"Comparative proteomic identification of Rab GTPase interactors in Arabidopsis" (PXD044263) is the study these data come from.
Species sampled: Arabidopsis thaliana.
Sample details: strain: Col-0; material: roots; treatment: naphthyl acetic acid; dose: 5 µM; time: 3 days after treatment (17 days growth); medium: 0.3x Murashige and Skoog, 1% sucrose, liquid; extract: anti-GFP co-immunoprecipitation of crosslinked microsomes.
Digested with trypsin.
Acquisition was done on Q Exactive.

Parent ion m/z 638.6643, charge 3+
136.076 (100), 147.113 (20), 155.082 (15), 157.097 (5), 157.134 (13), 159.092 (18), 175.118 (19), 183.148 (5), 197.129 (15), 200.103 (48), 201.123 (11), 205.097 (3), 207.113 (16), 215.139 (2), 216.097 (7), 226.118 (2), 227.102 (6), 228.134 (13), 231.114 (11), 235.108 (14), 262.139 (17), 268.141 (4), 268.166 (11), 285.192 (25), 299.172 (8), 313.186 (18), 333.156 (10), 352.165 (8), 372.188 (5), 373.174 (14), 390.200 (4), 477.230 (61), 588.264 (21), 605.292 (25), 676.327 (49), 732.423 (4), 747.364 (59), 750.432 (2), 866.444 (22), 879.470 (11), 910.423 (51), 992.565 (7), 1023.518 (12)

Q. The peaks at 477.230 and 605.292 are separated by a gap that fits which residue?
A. The difference is 128.062, which corresponds to glutamine (Q), residue mass 128.059.

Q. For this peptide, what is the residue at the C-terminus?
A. Lysine, written K.

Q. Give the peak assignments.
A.
136.076	imm Y
147.113	y1
157.097	int VG
200.103	b3
205.097	int FG
207.113	int YA-CO
216.097	int QS
228.134	int VGA
235.108	int YA
262.139	y2
285.192	a4
313.186	b4
333.156	int GAFG
352.165	int FGF
372.188	y3-H2O
373.174	y3-NH3
390.200	y3
477.230	y4
588.264	y5-NH3
605.292	y5
676.327	y6
747.364	y7
910.423	y8
1023.518	y9

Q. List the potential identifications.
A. AGAIVGAFGFLYAAQSQDK, probability 0.99